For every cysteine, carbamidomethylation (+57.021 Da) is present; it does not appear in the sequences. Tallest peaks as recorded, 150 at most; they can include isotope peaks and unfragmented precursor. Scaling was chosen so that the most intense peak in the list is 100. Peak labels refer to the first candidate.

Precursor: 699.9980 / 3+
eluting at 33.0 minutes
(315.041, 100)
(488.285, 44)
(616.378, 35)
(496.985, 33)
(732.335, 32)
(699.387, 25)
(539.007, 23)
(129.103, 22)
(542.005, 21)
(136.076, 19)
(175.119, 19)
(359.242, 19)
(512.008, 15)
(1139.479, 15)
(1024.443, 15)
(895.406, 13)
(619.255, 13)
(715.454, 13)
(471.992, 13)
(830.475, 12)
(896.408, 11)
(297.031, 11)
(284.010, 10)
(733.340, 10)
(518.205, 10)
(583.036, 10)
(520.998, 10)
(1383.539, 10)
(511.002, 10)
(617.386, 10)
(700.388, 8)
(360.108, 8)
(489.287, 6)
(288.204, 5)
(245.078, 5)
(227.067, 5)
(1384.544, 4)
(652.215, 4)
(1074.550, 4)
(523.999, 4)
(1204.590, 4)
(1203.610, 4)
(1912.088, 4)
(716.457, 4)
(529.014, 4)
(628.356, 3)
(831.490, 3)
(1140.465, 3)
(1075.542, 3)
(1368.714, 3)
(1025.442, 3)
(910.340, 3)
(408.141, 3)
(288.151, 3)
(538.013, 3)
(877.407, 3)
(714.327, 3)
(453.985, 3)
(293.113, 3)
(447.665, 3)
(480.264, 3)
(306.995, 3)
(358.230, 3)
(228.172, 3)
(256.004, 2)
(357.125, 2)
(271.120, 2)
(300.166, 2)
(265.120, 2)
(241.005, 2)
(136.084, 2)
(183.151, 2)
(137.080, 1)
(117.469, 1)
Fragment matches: {"136.08": "Imm-Y", "137.08": "Imm-Y isotope", "175.12": "y1", "227.07": "internal ED-H2O", "228.17": "internal VK", "245.08": "internal ED", "265.12": "internal YE-CO", "271.12": "b2-NH3", "288.15": "b2", "288.20": "y2", "293.11": "internal YE", "358.23": "y6 2+", "359.24": "y3", "360.11": "internal DED", "408.14": "internal YED", "480.26": "y8 2+", "488.29": "y4", "489.29": "y4 isotope", "518.21": "b4", "616.38": "y5", "617.39": "y5 isotope", "619.26": "b5", "714.33": "b6-H2O", "715.45": "y6", "716.46": "y6 isotope", "732.34": "b6", "733.34": "b6 isotope", "830.48": "y7", "877.41": "b7-H2O", "895.41": "b7", "896.41": "b7 isotope", "1024.44": "b8", "1025.44": "b8 isotope", "1074.55": "y9", "1139.48": "b9", "1203.61": "y10", "1383.54": "b11", "1384.54": "b11 isotope"}
Best hit: MRDDTIYEDEDVKEAIR
Probability correct: 99%
Also possible: none
Theoretical neutral mass: 2096.9684 Da | Precursor error: +1.8 ppm | Share of listed intensity explained: 50% | Species: Homo sapiens | Stretches of unproven order: M1-R2

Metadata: Source organism: Homo sapiens. Fragmentation: HCD.